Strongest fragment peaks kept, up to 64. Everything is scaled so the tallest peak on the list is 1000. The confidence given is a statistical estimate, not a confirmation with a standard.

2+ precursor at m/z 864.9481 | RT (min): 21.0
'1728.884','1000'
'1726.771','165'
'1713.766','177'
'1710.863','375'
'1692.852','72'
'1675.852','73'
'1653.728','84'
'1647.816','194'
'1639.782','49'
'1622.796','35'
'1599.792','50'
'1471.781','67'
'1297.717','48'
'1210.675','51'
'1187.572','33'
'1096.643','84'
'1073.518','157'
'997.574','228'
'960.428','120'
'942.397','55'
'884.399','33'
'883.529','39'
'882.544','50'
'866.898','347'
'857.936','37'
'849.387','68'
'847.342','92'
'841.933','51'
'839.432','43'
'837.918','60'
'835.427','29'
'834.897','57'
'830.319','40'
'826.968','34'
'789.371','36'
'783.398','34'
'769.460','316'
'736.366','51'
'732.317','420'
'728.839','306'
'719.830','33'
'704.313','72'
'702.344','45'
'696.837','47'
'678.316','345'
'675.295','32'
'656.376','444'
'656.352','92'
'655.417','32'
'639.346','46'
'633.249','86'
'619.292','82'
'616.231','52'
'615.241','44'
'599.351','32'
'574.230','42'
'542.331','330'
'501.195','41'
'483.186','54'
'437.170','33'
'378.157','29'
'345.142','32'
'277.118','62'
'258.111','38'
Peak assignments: [(542.33, "y5"), (656.38, "y6 +N"), (769.46, "y7 +I"), (882.54, "y8 +I"), (997.57, "y9 +D"), (1096.64, "y10 +V"), (1210.68, "y11 +N"), (1297.72, "y12 +S"), (1471.78, "y14 +SS"), (258.11, "b2 +(cam)-AE"), (345.14, "b3 +S"), (633.25, "b6 +SSN"), (732.32, "b7 +V"), (847.34, "b8 +D"), (960.43, "b9 +I"), (1073.52, "b10 +I"), (1187.57, "b11 +N"), (639.35, "y6-NH3"), (501.20, "b5-H2O"), (615.24, "b6-H2O"), (616.23, "b6-NH3"), (830.32, "b8-NH3"), (1728.88, "precursor")]
Top candidate: (cam)-AESSSNVDIINPNAIK (confidence 0.60); or AE(cam)SSSNVDIINPNAIK (confidence 0.10)
The fragments leave the site open.
Neutral mass: 1727.882 Da

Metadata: Peptides were generated by digestion with trypsin. The spectra were recorded on timsTOF Pro.